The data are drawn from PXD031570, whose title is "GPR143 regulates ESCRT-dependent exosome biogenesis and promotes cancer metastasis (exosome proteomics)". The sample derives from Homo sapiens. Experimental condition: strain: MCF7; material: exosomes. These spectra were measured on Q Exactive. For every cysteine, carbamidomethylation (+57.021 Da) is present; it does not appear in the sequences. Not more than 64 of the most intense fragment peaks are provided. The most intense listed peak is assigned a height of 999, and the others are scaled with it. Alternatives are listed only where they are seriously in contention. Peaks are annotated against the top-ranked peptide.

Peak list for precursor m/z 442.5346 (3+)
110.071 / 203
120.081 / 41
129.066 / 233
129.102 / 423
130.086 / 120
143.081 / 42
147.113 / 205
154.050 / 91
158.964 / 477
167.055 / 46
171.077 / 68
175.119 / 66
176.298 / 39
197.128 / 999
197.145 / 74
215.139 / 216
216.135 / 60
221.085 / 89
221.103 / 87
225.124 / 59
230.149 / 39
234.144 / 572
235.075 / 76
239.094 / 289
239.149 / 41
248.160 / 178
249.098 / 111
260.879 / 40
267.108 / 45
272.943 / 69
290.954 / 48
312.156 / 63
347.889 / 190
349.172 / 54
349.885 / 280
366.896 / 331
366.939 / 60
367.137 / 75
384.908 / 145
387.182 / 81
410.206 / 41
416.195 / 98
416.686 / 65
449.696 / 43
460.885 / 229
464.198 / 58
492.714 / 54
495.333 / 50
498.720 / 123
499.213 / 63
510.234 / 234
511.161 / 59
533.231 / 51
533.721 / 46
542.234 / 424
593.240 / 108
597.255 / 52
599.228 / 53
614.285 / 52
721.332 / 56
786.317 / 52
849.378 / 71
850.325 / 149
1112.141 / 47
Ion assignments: 129.10 is y1-H2O, 130.09 is y1-NH3, 147.11 is y1, 215.14 is a2, 216.14 is y2-H2O, 225.12 is b2-H2O, 234.14 is y2, 312.16 is b3-H2O, 349.17 is y3, 416.20 is y7-H2O++, 416.69 is y7-NH3++, 464.20 is y4, 498.72 is y8++, 499.21 is y8++ iso1, 510.23 is y9-CH4SO++, 533.23 is y9-H2O++, 533.72 is y9-NH3++, 542.23 is y9++, 593.24 is y5, 721.33 is y6
Hits:
* EISM(ox)QKEDDSK [confident, 99%]
Modified residues: oxidation on M4
Molecular formula: C52H88N14O24S
Monoisotopic mass: 1324.5817 Da
Error: +0.2 ppm
From protein: Desmoplakin (DSP, P15924)
Taxon: Homo sapiens